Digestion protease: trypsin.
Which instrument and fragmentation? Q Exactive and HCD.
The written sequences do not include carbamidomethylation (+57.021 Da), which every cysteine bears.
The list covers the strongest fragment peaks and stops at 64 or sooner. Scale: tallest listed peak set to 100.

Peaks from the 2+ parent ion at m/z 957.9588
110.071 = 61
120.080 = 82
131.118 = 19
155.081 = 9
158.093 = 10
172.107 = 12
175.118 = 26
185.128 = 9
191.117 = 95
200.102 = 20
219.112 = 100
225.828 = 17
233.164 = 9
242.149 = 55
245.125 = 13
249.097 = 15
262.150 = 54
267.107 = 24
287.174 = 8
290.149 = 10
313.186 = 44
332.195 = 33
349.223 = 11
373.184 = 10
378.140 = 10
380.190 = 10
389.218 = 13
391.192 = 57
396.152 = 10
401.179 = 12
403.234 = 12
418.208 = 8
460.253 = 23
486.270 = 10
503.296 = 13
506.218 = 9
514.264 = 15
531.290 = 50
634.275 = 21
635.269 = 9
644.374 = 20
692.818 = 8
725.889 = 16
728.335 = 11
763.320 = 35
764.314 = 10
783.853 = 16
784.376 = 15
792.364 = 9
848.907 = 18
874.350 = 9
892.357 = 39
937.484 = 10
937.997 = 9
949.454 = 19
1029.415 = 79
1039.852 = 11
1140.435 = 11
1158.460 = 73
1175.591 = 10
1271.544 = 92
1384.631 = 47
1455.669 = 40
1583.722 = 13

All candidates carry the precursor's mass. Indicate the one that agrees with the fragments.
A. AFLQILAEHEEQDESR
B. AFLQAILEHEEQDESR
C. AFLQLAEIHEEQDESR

B. Totals of matched b and y ions: 17 for A, 22 for B and 18 for C.

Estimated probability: 99%
Matched peaks: [(219.112, "b2"), (191.117, "a2"), (1271.544, "y10"), (120.080, "Imm-F"), (1029.415, "y8"), (1158.460, "y9"), (110.071, "Imm-H"), (391.192, "y3"), (242.149, "int LQ"), (262.150, "y2"), (531.290, "b5"), (1384.631, "y11"), (313.186, "int LQA"), (1455.669, "y12"), (892.357, "y7"), (763.320, "y6"), (332.195, "b3"), (175.118, "y1"), (267.107, "int EH"), (460.253, "b4"), (634.275, "y5"), (200.102, "int QA"), (644.374, "b6"), (949.454, "p-NH3^2"), (848.907, "y14^2"), (783.853, "y13-NH3^2"), (249.097, "int EH-H2O"), (514.264, "b5-NH3"), (389.218, "int FLQ"), (245.125, "y2-NH3"), (503.296, "a5"), (1583.722, "y13"), (172.107, "int QA-CO"), (728.335, "y12^2"), (396.152, "int EHE"), (380.190, "int LEH"), (158.093, "y1-NH3"), (378.140, "int EHE-H2O"), (373.184, "y3-H2O"), (792.364, "y13^2"), (506.218, "y4"), (185.128, "int AI"), (874.350, "y7-H2O"), (692.818, "y11^2")]